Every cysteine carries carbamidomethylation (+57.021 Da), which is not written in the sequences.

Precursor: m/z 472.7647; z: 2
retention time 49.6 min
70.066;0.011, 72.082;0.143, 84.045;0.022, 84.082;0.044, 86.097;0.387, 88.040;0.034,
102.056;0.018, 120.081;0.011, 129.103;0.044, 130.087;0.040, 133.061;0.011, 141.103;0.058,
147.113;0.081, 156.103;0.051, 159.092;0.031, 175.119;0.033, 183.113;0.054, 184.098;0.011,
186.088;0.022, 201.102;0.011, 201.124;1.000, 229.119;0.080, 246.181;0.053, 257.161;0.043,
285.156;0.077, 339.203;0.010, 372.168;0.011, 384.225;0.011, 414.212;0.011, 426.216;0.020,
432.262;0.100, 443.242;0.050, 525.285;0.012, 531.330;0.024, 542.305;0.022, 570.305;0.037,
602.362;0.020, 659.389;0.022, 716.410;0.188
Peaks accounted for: 147.113 = y1, 246.181 = y2, 432.262 = y3, 531.330 = y4, 602.362 = y5, 659.389 = y6, 716.410 = y7, 229.119 = b2, 129.103 = y1-18, 130.087 = y1-17, 88.040 = a1, 201.124 = a2, 186.088 = GGA internal, 285.156 = GGAV internal, 414.212 = GAVW internal, 72.082 = imm. V, 84.082 = imm. K-17, 86.097 = imm. L/I, 159.092 = imm. W
Potential peptides:
#1 DIGGAVWVK (very high)
Elemental formula: C44H69N11O12
Theoretical neutral mass: 943.5127 Da
Precursor error: +2.3 ppm
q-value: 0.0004
Protein's organism: Drosophila melanogaster

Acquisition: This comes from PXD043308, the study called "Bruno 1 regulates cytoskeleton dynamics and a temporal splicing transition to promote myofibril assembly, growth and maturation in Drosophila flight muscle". In terms of species, the sample is from Drosophila melanogaster. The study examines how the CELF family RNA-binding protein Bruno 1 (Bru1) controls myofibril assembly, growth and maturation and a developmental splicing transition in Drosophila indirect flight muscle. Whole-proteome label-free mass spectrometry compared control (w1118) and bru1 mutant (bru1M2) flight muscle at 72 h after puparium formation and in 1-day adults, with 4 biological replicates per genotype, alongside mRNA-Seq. Sample conditions: material: flight muscle. Proteins were digested with trypsin. Fragmentation was carried out by HCD, with Q Exactive HF as the instrument.